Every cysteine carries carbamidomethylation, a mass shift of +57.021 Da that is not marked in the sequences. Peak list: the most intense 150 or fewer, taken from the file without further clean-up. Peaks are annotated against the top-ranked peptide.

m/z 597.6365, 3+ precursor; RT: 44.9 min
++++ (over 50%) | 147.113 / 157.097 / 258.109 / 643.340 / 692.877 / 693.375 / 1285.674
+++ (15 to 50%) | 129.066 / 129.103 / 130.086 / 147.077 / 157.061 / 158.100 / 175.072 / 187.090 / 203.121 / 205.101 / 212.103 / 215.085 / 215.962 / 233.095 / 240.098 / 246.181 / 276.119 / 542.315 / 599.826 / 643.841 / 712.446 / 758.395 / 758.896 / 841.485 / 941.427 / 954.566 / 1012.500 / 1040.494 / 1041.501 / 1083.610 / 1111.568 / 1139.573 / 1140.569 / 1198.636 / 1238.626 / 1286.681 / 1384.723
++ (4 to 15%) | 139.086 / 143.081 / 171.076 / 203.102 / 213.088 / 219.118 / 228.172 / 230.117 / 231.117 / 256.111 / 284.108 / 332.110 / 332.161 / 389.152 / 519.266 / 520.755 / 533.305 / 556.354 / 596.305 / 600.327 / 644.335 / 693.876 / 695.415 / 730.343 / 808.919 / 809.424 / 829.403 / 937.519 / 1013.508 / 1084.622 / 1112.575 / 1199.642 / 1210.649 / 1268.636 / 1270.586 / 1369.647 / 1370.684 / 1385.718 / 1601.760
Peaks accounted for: 692.877 is y12^2+, 643.340 is y11^2+, 1285.674 is y11, 258.109 is b3-18, 147.113 is y1, 693.375 is y12^2+ M+1, 205.101 is int(TM-28), 129.103 is y1-18, 203.121 is int(MV-28), 147.077 is a2, 233.095 is int(TM), 758.395 is y13^2+, 643.841 is y11^2+ M+1, 130.086 is y1-17, 246.181 is y2, 1286.681 is y11 M+1, 175.072 is b2, 276.119 is b3, 841.485 is y7, 758.896 is y13^2+ M+1, 215.085 is int(TM-18), 542.315 is y9^2+, 954.566 is y8, 712.446 is y6, 157.061 is b2-18, 212.103 is int(PN), 1384.723 is y12, 1198.636 is y10, 1083.610 is y9, 599.826 is y10^2+, 808.919 is y14^2+, 231.117 is int(MV), 1199.642 is y10 M+1, 1268.636 is y11-17, 693.876 is y12^2+ M+2, 1084.622 is y9 M+1, 332.110 is int(SDE), 389.152 is b4-18, 1385.718 is y12 M+1, 332.161 is int(TMV), 533.305 is y9-18^2+, 600.327 is y10^2+ M+1, 695.415 is y6-17, 809.424 is y14^2+ M+1, 228.172 is y2-18
Best match: SSTMVSDELERPNVVK 99%
Mods: none
Monoisotopic mass: 1789.8880 Da
Source protein: Levansucrase (ftf, P11701)
Observed mass: 1789.888 Da
Stretches of unproven order: R11-V14

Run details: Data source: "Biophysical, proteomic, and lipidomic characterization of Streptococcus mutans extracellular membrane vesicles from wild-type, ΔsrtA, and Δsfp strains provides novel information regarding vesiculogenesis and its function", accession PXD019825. The sample was sourced from Streptococcus mutans serotype C. The protein sample was treated with trypsin for digestion. Which instrument? Q Exactive HF.